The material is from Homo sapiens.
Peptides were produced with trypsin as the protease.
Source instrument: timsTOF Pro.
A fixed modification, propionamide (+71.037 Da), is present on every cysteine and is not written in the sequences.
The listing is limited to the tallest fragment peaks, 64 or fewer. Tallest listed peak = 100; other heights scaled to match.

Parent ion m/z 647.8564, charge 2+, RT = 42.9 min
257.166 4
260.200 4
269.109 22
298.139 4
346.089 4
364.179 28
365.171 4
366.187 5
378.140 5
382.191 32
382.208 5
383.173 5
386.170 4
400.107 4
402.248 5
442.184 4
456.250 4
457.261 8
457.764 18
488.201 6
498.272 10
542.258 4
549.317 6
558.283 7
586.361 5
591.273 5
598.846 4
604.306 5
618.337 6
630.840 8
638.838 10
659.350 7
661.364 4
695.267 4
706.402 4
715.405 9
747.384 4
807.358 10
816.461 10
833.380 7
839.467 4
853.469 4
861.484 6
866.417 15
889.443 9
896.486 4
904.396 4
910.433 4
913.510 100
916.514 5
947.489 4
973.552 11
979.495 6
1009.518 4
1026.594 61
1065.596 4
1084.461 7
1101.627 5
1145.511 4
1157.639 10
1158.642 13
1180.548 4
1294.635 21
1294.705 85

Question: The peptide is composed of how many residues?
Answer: Residues: 11.

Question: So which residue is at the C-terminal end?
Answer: Arginine (R)

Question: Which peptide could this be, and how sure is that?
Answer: HMIPTEALQVR
How sure: almost certain

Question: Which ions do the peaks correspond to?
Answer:
m/z 913.510: y8
m/z 1026.594: y9
m/z 382.191: b3
m/z 364.179: b3-18
m/z 269.109: b2
m/z 1158.642: y10 13C
m/z 1157.639: y10
m/z 816.461: y7
m/z 638.838: precursor-18^2
m/z 715.405: y6
m/z 457.261: y8^2
m/z 402.248: y3
m/z 586.361: y5
m/z 896.486: y8-17
m/z 257.166: y2-17

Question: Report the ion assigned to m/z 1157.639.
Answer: That peak, m/z 1157.639, is y10: the last 10 residues (MIPTEALQVR), charge 1+.

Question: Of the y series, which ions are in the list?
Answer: y3, y5, y6, y7, y8, y9 and y10.

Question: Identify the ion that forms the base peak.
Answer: You are looking at y8 at m/z 913.510, which corresponds to the last 8 residues (PTEALQVR), charge 1+.

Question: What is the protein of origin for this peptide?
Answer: Rho guanine nucleotide exchange factor TIAM1 (TIAM1, Q13009), residues 1333 to 1343.